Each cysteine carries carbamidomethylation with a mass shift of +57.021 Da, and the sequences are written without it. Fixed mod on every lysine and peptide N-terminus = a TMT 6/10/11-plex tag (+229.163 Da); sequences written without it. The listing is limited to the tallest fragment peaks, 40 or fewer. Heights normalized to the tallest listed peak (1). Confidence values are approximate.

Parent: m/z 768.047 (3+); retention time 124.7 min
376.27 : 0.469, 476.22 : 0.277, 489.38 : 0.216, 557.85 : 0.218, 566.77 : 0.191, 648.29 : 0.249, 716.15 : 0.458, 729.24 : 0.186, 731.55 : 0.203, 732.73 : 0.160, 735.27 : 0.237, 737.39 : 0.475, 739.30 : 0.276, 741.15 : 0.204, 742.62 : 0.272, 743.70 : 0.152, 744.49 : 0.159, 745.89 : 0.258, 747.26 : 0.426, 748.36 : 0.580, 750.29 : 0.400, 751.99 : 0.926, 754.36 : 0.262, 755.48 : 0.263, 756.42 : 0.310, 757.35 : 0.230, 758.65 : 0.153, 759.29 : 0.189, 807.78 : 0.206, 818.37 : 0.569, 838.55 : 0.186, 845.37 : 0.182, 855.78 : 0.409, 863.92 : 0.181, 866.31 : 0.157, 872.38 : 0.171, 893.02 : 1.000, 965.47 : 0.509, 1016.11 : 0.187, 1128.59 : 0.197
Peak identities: none
Top hit: unassigned
Measured neutral mass: 2301.119 Da

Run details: Sample from Homo sapiens. Cell lysates digested, acetyl-lysine peptides enriched with an antibody, TMT-10plex labelled with a pooled bridge channel, analysed by LC-MS/MS on an Orbitrap Fusion. Recorded for this sample: material: cells; health: high grade serous ovarian cancer; extract: acetyl-lysine peptide enrichment (acetylome); multiplexed conditions: cell line pairs (platinum-sensitive and resistant), carboplatin 8 h, 24 h or vehicle, plus bridge channel. The proteins underwent trypsin digestion. Mass spectrometer Orbitrap Fusion, fragmentation CID. MS2 resolution: low (0.5 m/z tolerance).